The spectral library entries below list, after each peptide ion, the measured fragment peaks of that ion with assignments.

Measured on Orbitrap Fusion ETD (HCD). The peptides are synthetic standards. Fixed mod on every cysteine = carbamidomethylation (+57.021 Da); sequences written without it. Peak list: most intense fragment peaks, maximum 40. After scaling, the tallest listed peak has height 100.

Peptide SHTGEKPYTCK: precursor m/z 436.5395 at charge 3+
110.071 9 immonium H
129.102 87 y1-H2O
130.086 6 y1-NH3
147.113 7 y1
159.076 6 int TG
167.093 5
178.208 5
195.087 16
197.102 17 a2
207.086 7 b2-H2O
208.072 19
225.098 100 b2
240.134 16
244.164 6
264.110 5
307.143 26 y2
323.907 47
326.148 9 b3
330.164 8
334.656 62 y5++
383.169 6 b4
401.528 8
401.858 8
407.530 9 y10+++
408.188 32 y3
430.536 22 p-H2O+++
430.870 23 p-NH3+++
466.205 6
491.735 6 y8++
492.235 8 b9-H2O++
494.200 7 b5-H2O
512.212 22 b5
533.253 6 y9-H2O++
533.753 8 y9-NH3++
542.263 59 y9++
547.779 24
571.253 37 y4
572.247 8 b10-H2O++
668.306 79 y5
778.393 6 y6-H2O
Match confidence: 0.99